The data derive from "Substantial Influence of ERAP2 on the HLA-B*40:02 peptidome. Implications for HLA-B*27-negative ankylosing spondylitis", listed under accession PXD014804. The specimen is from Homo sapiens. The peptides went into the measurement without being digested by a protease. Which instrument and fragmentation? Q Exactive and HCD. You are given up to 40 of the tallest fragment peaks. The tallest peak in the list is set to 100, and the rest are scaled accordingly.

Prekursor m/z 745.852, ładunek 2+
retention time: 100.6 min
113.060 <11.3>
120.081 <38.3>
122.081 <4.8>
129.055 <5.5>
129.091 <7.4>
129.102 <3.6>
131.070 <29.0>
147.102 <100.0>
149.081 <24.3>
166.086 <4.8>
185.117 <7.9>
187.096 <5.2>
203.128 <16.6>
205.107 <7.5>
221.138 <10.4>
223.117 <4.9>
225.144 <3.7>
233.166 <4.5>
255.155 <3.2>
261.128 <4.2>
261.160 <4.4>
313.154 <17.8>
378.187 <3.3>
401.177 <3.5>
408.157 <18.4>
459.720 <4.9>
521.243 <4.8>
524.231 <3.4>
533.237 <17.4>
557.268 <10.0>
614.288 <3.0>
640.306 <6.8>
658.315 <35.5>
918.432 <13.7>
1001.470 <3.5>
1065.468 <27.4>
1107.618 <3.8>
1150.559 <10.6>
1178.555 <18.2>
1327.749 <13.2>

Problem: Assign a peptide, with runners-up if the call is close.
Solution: REDGVTPYM(+15.99)IFF [0.99]

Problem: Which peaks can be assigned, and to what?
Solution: 120.081 is imm. F, 166.086 is y1, 313.154 is y2, 378.187 is b7^2, 401.177 is b3, 408.157 is PYM(+15.99) internal, 459.720 is b8^2, 521.243 is PYM(+15.99)I internal, 524.231 is b9-H2O^2, 533.237 is b9^2, 557.268 is b5, 640.306 is b6-H2O, 658.315 is b6, 918.432 is b8, 1001.470 is b9-CH4SO, 1065.468 is b9, 1150.559 is a10, 1178.555 is b10

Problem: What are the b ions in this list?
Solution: b3, b5, b6, b7, b8, b9 and b10.